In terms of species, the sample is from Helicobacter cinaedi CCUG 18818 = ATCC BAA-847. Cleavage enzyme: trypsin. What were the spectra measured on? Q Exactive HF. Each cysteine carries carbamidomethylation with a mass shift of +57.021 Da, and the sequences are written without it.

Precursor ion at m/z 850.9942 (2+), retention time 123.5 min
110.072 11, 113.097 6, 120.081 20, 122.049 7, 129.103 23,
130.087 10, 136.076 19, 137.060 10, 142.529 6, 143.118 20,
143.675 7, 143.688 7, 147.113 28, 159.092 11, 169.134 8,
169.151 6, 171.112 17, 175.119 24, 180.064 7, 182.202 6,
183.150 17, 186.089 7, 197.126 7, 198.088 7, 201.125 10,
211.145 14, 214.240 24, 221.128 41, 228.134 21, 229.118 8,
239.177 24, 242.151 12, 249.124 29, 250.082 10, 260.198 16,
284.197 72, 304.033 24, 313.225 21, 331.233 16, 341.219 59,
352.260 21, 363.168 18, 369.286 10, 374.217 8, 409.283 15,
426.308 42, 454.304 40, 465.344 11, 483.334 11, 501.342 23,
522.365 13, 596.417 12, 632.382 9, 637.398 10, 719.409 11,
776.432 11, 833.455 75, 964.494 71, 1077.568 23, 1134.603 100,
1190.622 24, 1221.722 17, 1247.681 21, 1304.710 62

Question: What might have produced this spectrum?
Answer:
1) IGIIGLGLMGGSMGLALK, probability 0.99

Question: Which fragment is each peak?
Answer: y1-H2O at 129.103; y1-NH3 at 130.087; a2 at 143.118; y1 at 147.113; b2 at 171.112; GLG internal at 228.134; GLA internal at 242.151; y2 at 260.198; b3 at 284.197; y3-H2O at 313.225; y3 at 331.233; GIIG internal at 341.219; y4-H2O at 426.308; b5 at 454.304; y5 at 501.342; y6 at 632.382; y7 at 719.409; y8 at 776.432; y9 at 833.455; y10 at 964.494; y11 at 1077.568; y12 at 1134.603; y13 at 1247.681; y14 at 1304.710

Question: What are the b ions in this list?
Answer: b2, b3 and b5.